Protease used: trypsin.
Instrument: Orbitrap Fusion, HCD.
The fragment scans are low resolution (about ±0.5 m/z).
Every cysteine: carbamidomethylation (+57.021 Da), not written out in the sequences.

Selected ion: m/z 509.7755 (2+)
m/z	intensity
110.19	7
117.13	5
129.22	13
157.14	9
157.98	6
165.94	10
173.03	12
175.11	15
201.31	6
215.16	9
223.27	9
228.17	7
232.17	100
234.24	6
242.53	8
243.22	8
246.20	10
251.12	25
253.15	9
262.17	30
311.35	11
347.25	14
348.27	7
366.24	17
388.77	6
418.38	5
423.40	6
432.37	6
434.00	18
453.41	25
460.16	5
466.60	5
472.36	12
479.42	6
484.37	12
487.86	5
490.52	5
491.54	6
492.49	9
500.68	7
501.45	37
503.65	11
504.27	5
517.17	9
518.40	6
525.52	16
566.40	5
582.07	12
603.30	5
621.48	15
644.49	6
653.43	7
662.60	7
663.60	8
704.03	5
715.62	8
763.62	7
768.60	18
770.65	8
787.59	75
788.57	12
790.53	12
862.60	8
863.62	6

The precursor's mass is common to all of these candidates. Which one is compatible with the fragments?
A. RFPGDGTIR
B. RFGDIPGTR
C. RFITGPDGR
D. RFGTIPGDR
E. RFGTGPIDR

(C)

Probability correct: 0.99
Labelled peaks: y_2 (232.17), b_7 (787.59), y_1 (175.11), y_3 (347.25), a_1 (129.22), b_7 isotope (788.57), y_5-NH3 (484.37), y_2-NH3 (215.16), y_1-H2O (157.14), y_8 (862.60), y_7 (715.62), a_6 (644.49), y_8 isotope (863.62)